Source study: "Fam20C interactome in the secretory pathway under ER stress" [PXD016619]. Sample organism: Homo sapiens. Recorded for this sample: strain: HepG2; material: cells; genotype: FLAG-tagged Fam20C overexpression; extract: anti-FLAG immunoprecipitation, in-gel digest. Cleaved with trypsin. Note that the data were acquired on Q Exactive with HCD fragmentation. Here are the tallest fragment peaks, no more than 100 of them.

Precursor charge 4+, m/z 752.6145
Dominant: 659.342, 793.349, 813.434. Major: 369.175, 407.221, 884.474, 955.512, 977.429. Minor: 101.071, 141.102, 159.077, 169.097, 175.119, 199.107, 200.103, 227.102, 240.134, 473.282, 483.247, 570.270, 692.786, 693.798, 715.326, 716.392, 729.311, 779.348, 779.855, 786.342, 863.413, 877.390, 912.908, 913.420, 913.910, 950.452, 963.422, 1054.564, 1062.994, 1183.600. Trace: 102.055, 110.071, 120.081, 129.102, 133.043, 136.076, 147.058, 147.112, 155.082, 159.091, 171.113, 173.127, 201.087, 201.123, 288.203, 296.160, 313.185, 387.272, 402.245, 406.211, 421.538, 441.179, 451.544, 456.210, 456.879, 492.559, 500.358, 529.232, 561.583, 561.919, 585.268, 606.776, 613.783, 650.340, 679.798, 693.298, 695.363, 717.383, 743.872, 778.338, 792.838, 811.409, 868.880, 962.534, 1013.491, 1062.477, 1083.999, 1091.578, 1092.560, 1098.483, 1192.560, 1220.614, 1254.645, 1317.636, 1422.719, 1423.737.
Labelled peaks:
813.434	y7
793.349	b15++
977.429	b19++
955.512	y9
407.221	y7++
884.474	y8
369.175	internal PAAE
240.134	internal PAA
169.097	internal PA
716.392	y6
729.311	b14++
175.119	y1
141.102	internal PA-CO
877.390	b17++
1054.564	y10
200.103	internal AQ
473.282	y4
693.798	b13++
570.270	b11++
912.908	b18++
483.247	b10++
199.107	internal EP-CO
227.102	internal EP
101.071	imm(Q)
1183.600	y11
406.211	b8++
171.113	internal VA
1062.477	b21++
613.783	b12++
201.087	internal AE
155.082	internal PG
159.091	imm(W)
561.919	b16+++ isotope
102.055	imm(E)
133.043	imm(C(cam))
585.268	b17+++
561.583	b16+++
1254.645	y12
313.185	b6++
529.232	b15+++
811.409	b8
868.880	b17-NH3++
402.245	y3
Plausible peptides: {"RGARPSGEPGC(pam)SC(cam)AQPAAEVAAPGWAQVR": "90%"}
Mods: propionamide on C11 and carbamidomethylation on C13
Molecular formula: C125H199N43O40S2
Calculated monoisotopic mass: 3006.4301 Da
Explained intensity: 66%
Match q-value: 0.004
Protein's organism: Homo sapiens
Precursor neutral mass: 3006.429 Da
Order not shown by the fragments: R1-S6, G7-E8, P9-G10, G24-W25, Q27-V28